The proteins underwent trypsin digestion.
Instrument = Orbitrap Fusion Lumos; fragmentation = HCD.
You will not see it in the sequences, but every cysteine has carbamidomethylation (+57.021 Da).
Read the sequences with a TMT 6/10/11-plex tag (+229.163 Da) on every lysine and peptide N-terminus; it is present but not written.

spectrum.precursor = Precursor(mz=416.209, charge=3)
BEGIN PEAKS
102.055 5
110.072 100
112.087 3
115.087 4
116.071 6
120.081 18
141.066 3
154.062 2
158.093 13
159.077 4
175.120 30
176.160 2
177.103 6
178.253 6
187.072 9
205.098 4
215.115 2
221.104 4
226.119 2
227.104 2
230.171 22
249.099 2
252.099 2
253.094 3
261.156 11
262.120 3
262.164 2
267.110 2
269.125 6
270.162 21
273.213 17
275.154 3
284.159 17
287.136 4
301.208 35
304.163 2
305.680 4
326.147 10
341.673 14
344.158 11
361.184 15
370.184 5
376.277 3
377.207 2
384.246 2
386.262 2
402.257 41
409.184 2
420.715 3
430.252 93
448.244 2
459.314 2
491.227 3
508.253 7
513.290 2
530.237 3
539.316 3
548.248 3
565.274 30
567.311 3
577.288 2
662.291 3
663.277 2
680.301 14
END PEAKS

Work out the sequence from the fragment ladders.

The neutral mass is 1245.605 Da for the 3+ precursor at m/z 416.209.

From the C-terminus, the y series, with water plus one proton (19.018) as its origin:
y1 175.120: +156.102 = R
y2 304.163: +129.043 = E
y3 361.184: +57.021 = G
y4 508.253: +147.069 = F
y5 565.274: +57.021 = G
y6 680.301: +115.027 = D
From the last y ion to the whole peptide (MH+): 566.31 = residues not identified by this step

Starting from a proton (1.007), the b series reads from the N-terminus:
b1 301.208: +300.201 = A with the terminal +229.16
b2 430.252: +129.044 = E
b3 567.311: +137.059 = H

Matched to AEHDGFGER, 1245.594 Da calc.

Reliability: 99%
Assigned peaks:
* 110.07 = imm. H
* 430.25 = b2
* 402.26 = a2
* 301.21 = b1
* 565.27 = y5
* 175.12 = y1
* 230.17 = whole tag
* 120.08 = imm. F
* 273.21 = a1
* 284.16 = b3²⁺
* 361.18 = y3
* 680.30 = y6
* 341.67 = b4²⁺
* 158.09 = y1-NH3
* 344.16 = y3-NH3
* 187.07 = GE internal
* 508.25 = y4
* 177.10 = GF-CO internal
* 370.18 = b5²⁺
* 102.06 = imm. E
* 159.08 = GE-CO internal
* 205.10 = GF internal
* 287.14 = y2-NH3
* 548.25 = y5-NH3
* 262.12 = GFG internal
* 253.09 = HD internal
* 275.15 = b3-H2O²⁺
* 567.31 = b3
* 662.29 = y6-H2O
* 112.09 = imm. R-NH3
* 539.32 = a3
* 491.23 = y4-NH3
* 249.10 = EH-H2O internal
* 267.11 = EH internal
* 304.16 = y2
* 663.28 = y6-NH3
* 409.18 = y7²⁺